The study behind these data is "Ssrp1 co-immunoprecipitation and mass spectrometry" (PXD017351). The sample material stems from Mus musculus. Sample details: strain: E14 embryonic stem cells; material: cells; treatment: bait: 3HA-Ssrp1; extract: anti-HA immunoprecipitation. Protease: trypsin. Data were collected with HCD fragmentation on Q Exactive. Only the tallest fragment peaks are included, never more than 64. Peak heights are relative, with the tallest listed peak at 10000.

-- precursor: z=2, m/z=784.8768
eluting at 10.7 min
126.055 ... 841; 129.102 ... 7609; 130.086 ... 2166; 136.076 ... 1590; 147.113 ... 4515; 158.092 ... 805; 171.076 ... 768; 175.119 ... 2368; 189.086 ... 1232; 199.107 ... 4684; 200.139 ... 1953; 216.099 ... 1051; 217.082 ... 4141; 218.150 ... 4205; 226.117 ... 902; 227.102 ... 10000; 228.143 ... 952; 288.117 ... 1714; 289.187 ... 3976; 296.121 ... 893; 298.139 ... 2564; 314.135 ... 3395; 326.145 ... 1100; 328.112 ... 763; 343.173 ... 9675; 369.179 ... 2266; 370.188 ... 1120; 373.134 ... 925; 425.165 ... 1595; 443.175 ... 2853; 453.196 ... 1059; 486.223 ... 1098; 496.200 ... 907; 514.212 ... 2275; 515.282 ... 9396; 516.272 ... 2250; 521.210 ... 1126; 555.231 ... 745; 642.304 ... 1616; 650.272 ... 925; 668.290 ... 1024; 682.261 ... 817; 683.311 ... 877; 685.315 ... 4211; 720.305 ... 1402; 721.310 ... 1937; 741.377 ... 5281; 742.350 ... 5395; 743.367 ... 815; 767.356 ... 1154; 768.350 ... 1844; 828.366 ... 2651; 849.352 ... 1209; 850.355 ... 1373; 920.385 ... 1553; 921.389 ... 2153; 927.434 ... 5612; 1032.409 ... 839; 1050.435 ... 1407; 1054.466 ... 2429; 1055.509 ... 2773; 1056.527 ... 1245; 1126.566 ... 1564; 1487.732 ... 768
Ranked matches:
- PESEAKGEPEPEAAK	0.99
Mods: none
Elemental formula: C66H105N17O27
Calculated monoisotopic mass: 1567.7366 Da
Error: +1.6 ppm
Explained intensity: 60%
Bonds covered: 10 of 14
Protein: Germ cell nuclear acidic protein (Gcna, A0A1D9BZF0)
Position in protein: 337-351
Fragment annotation: b2 at 227.102 | y5 at 515.282 | y1-H2O at 129.102 | y9 at 927.434 | y7 at 741.377 | a2 at 199.107 | y1 at 147.113 | y2 at 218.150 | internal ES at 217.082 | y3 at 289.187 | b3 at 314.135 | b4 at 443.175 | b8 at 828.366 | internal PEA at 298.139 | b10 at 1054.466 | b5 at 514.212 | internal PEAA at 369.179 | y1-NH3 at 130.086 | y2-H2O at 200.139 | internal SEA at 288.117 | b6 at 642.304 | b4-H2O at 425.165 | y11 at 1126.566 | internal ES-CO at 189.086 | internal EPEP at 453.196 | b5-H2O at 496.200 | b3-H2O at 296.121